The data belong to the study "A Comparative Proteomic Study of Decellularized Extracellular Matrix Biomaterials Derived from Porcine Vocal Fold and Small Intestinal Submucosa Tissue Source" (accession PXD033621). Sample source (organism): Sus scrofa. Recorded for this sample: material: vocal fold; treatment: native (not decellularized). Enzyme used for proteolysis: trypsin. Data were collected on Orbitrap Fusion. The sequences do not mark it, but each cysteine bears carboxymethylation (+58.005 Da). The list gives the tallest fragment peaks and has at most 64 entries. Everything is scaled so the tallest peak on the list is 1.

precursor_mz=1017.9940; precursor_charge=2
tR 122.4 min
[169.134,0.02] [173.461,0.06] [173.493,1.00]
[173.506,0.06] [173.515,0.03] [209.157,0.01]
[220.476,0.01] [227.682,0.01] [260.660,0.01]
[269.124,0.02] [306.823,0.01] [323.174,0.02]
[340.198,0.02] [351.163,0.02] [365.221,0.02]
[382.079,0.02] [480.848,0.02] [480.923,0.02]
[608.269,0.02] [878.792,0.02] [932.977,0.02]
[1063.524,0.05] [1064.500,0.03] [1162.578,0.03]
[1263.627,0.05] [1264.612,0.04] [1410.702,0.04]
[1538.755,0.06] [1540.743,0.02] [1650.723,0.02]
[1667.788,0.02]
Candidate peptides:
1. NGPVEGAFTVYSDFLQYK - fairly confident
Mods: none
Molecular formula: C95H135N21O29
Theoretical neutral mass: 2033.9735 Da
Mass error: -0.0 ppm
Share of listed intensity explained: 17%
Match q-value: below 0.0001
From protein: Cathepsin B (CTSB, A1E295)
Protein positions: 246-263
Organism: Sus scrofa
Residues whose order the peaks leave open: N1-P3, G6-A7, Y11-K18
Assigned peaks:
[169.134,0.02] [unknown] [173.461,0.06] [unknown] [173.493,1.00] [unknown]
[173.506,0.06] [unknown] [173.515,0.03] [unknown] [209.157,0.01] [unknown]
[220.476,0.01] [unknown] [227.682,0.01] [unknown] [260.660,0.01] [unknown]
[269.124,0.02] [b3] [306.823,0.01] [unknown] [323.174,0.02] [unknown]
[340.198,0.02] [unknown] [351.163,0.02] [b4-NH3] [365.221,0.02] [unknown]
[382.079,0.02] [unknown] [480.848,0.02] [unknown] [480.923,0.02] [unknown]
[608.269,0.02] [b7-NH3] [878.792,0.02] [unknown] [932.977,0.02] [unknown]
[1063.524,0.05] [y8] [1064.500,0.03] [unknown] [1162.578,0.03] [y9]
[1263.627,0.05] [y10] [1264.612,0.04] [unknown] [1410.702,0.04] [y11]
[1538.755,0.06] [y13] [1540.743,0.02] [unknown] [1650.723,0.02] [unknown]
[1667.788,0.02] [y14]